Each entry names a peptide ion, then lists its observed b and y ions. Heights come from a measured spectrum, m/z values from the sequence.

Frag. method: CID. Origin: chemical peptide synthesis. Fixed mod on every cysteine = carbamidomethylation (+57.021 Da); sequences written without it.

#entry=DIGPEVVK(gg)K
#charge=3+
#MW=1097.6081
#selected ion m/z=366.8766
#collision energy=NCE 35
|Mass|Int.|assignment|
|:---|:---|:---|
|229.118|19|b2|
|286.140|1|b3|
|294.197|1|y4++|
|383.193|1|b4|
|389.251|2|y2|
|407.245|9|y6++|
|435.756|100|y7++|
|488.319|3|y3|
|492.298|2|y8++|
|512.235|8|b5|

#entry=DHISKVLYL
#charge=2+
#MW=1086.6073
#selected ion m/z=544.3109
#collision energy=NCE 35
|Mass|Int.|assignment|
|:---|:---|:---|
|253.093|61|b2|
|295.165|33|y2|
|366.177|42|b3|
|397.232|8|b7++|
|408.249|5|y3|
|453.209|11|b4|
|478.764|100|b8++|
|486.797|45|y8++|
|507.318|7|y4|
|581.304|5|b5|
|635.413|7|y5|
|680.373|9|b6|
|722.445|57|y6|
|793.457|38|b7|
|835.529|55|y7|
|956.520|9|b8|

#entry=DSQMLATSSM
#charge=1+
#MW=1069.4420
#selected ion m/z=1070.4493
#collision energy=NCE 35
|Mass|Int.|assignment|
|:---|:---|:---|
|331.125|2|b3|
|425.170|2|y4|
|462.165|6|b4|
|496.207|6|y5|
|575.249|32|b5|
|609.291|11|y6|
|646.286|70|b6|
|740.332|11|y7|
|747.334|100|b7|
|834.366|98|b8|
|868.390|22|y8|
|921.398|81|b9|
|955.422|5|y9|

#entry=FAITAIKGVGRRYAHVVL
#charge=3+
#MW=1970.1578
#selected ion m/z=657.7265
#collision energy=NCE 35
|Mass|Int.|assignment|
|:---|:---|:---|
|219.113|6|b2|
|231.170|2|y2|
|332.197|2|b3|
|373.234|4|b7++|
|429.253|1|y7++|
|433.245|2|b4|
|504.282|5|b5|
|507.304|4|y8++|
|535.815|5|y9++|
|538.335|5|y5|
|557.840|4|b11++|
|585.349|63|y10++|
|613.859|68|y11++|
|617.366|5|b6|
|635.891|20|b12++|
|677.907|11|y12++|
|701.398|2|y6|
|717.422|2|b13++|
|734.449|23|y13++|
|745.461|5|b7|
|752.941|4|b14++|
|769.968|33|y14++|
|802.482|2|b8|
|820.491|100|y15++|
|821.470|62|b15++|
|857.499|10|y7|
|871.005|75|b16++|
|877.033|75|y16++|
|901.551|2|b9|
|912.552|19|y17++|
|920.539|23|b17++|
|958.572|2|b10|
|1070.622|1|y9|

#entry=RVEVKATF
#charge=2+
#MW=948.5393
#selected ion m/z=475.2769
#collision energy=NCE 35
|Mass|Int.|assignment|
|:---|:---|:---|
|166.086|9|y1|
|256.177|2|b2|
|267.134|17|y2|
|338.171|2|y3|
|342.214|5|b6++|
|385.219|11|b3|
|392.737|26|b7++|
|397.226|3|y7++|
|466.266|100|y4|
|484.288|13|b4|
|565.334|7|y5|
|612.383|27|b5|
|683.420|20|b6|
|784.468|3|b7|
|793.445|1|y7|

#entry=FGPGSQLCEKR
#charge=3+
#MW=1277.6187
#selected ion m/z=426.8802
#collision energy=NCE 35
|Mass|Int.|assignment|
|:---|:---|:---|
|205.097|6|b2|
|353.189|2|y5++|
|359.171|100|b4|
|460.735|2|y7++|
|489.245|5|y8++|
|537.772|29|y9++|
|566.282|12|y10++|